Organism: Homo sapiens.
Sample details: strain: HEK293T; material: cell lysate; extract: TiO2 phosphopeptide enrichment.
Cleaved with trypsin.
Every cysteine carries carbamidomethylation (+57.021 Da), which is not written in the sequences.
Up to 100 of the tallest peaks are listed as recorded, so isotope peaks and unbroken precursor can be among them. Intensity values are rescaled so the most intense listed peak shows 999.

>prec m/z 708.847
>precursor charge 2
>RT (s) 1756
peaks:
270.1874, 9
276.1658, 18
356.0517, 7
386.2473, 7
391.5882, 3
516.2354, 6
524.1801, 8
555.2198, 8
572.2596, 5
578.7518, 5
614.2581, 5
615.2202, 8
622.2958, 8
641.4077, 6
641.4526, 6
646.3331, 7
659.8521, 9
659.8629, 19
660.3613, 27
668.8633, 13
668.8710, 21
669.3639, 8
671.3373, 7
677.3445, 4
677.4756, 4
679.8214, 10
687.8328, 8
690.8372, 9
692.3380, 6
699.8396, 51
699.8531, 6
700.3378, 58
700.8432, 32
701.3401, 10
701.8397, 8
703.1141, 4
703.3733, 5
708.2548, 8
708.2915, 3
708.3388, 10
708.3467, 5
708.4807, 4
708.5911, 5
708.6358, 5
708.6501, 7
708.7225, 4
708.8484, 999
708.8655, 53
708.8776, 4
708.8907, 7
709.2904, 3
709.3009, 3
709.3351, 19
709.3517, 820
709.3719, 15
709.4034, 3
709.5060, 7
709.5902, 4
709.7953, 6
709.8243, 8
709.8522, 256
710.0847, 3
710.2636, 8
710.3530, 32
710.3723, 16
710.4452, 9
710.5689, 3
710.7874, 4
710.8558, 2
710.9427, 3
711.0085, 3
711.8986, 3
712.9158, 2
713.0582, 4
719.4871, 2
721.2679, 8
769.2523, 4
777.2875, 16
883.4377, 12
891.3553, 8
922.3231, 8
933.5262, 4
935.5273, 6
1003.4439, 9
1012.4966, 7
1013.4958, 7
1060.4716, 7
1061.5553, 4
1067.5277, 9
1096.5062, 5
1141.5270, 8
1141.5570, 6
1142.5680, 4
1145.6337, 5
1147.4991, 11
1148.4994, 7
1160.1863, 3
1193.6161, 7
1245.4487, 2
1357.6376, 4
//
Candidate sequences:
- RISGLIY[+79.9663]EETR - 99%
PTMs: phosphorylation on Y7
Molecular formula: C58H98N17O22P
Cleavages seen: 7 of 10
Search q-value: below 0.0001
From protein: Histone H4 (H4C1, P62805)
Protein positions: 46-56
Taxon: Homo sapiens
Observed mass: 1415.679 Da
Order not shown by the fragments: R1-I2, T10-R11
Fragment matches: [(708.8484, "precursor^2"), (700.3378, "precursor-17^2"), (699.8396, "precursor-18^2"), (700.8432, "precursor-17^2 M+1"), (660.3613, "precursor-98^2 M+1"), (659.8629, "precursor-98^2"), (276.1658, "y2"), (777.2875, "y5"), (883.4377, "b7"), (1147.4991, "y9"), (701.3401, "precursor-17^2 M+2"), (270.1874, "b2"), (1003.4439, "y7"), (622.2958, "y10-17^2"), (1141.5270, "b9"), (701.8397, "precursor-17^2 M+3"), (1013.4958, "b8 M+1"), (1060.4716, "y8"), (1012.4966, "b8"), (1148.4994, "y9 M+1"), (516.2354, "y4-18")]